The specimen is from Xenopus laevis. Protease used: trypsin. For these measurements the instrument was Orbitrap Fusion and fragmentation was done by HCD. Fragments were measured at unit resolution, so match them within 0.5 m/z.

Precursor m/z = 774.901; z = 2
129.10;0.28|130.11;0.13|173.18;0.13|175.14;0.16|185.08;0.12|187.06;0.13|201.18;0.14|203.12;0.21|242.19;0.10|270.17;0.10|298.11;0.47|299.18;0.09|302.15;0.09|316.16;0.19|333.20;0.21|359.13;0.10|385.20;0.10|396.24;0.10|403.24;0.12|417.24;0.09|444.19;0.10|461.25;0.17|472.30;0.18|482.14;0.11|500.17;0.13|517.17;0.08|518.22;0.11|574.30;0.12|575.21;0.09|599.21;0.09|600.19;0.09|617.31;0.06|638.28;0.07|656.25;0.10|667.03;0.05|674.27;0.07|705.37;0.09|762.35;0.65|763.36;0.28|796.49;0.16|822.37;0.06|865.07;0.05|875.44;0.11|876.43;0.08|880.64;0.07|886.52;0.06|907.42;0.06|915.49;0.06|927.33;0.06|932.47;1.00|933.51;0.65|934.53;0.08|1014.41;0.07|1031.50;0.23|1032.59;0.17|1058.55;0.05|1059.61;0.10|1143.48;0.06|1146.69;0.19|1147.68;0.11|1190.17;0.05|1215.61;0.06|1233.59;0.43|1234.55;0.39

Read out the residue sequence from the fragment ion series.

The 2+ precursor at m/z 774.901 corresponds to a neutral mass of 1547.787 Da.

The y ladder begins at 19.018 (water plus a proton) and is read from the C-terminus:
y? 333.20: +314.18 = a gap that may be K/Q + W (this step gives no order)
y? 461.25: +128.05 = K/Q
y? 574.30: +113.05 = L/I
y? 705.37: +131.07 = M
y? 762.35: +56.98 = G
y? 875.44: +113.09 = L/I
y? 932.47: +57.03 = G
y? 1031.50: +99.03 = V
y? 1146.69: +115.19 = D
y? 1233.59: +86.90 = S
Last y ion to whole peptide (MH+): 315.20 = a gap that may be E + W (this step gives no order)

b fragments, read from the N-terminus, starting with one proton (1.007):
b2 203.12: +202.11 = a gap that may be A + M, or C + V, or D + S, or T + T (this step gives no order)
b3 316.16: +113.04 = L/I
b4 403.24: +87.08 = S
b5 518.22: +114.98 = D
b6 617.31: +99.09 = V
b7 674.27: +56.96 = G

From these steps alone: {202.11}LSDVGLGML(K/Q){314.18}. I and L are not distinguished.

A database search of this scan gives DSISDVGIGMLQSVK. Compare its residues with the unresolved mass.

202.11 Da is DS, whose residues add up to 202.059.
314.18 Da is SVK, whose residues add up to 314.195.
Total: 1547.787 Da calculated, 1547.787 Da from the precursor.

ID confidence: secure, 99%
Marked peaks: 129.10 y1-H2O; 175.14 a2; 185.08 b2-H2O; 203.12 b2; 298.11 b3-H2O; 316.16 b3; 333.20 y3; 385.20 b4-H2O; 403.24 b4; 444.19 y4-NH3; 461.25 y4; 500.17 b5-H2O; 518.22 b5; 574.30 y5; 599.21 b6-H2O; 617.31 b6; 656.25 b7-H2O; 674.27 b7; 705.37 y6; 762.35 y7; 763.36 y7 isotope; 875.44 y8; 915.49 y9-NH3; 932.47 y9; 933.51 y9 isotope; 1014.41 y10-NH3; 1031.50 y10; 1032.59 y10 isotope; 1146.69 y11; 1147.68 y11 isotope; 1215.61 y12-H2O; 1233.59 y12; 1234.55 y12 isotope